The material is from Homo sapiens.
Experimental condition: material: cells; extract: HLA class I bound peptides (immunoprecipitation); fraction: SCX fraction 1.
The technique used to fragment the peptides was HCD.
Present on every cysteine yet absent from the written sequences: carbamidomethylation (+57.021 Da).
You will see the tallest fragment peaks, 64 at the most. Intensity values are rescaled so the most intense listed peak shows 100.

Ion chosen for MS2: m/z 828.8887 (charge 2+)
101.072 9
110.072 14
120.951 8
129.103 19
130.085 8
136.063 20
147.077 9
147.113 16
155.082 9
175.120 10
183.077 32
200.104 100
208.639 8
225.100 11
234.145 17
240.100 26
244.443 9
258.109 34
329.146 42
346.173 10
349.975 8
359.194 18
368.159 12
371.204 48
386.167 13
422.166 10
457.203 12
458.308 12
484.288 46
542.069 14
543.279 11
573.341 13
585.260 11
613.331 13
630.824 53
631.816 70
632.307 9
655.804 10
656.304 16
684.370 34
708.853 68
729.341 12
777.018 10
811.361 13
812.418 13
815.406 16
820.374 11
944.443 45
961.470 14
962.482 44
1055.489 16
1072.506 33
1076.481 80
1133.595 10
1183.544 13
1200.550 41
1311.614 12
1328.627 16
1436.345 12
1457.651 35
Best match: AQEQQQQ[+0.9840]MAELHSK (almost certain, 98%)
PTMs: deamidation on Q7; Formula: C67H109N21O26S; Theoretical neutral mass: 1655.7573 Da; Precursor error: +3.3 ppm; Cleavages seen: 12 of 13; Stretches of unproven order: A1-Q2
Peak annotations: 101.072 Q immonium; 110.072 H immonium; 129.103 y1-H2O; 130.085 y1-NH3; 147.113 y1; 183.077 b2-NH3; 200.104 b2; 225.100 internal HS; 234.145 y2; 240.100 internal QE-H2O; 258.109 internal QE; 329.146 b3; 368.159 internal QEQ-H2O; 371.204 y3; 386.167 internal QEQ; 457.203 b4; 484.288 y4; 585.260 b5; 613.331 y5; 655.804 y11-H2O^2; 656.304 y11-NH3^2; 684.370 y6; 729.341 y12^2; 815.406 y7; 820.374 precursor-NH3^2; 944.443 y8; 1055.489 y9-NH3; 1072.506 y9; 1183.544 y10-NH3; 1311.614 y11-NH3; 1328.627 y11; 1457.651 y12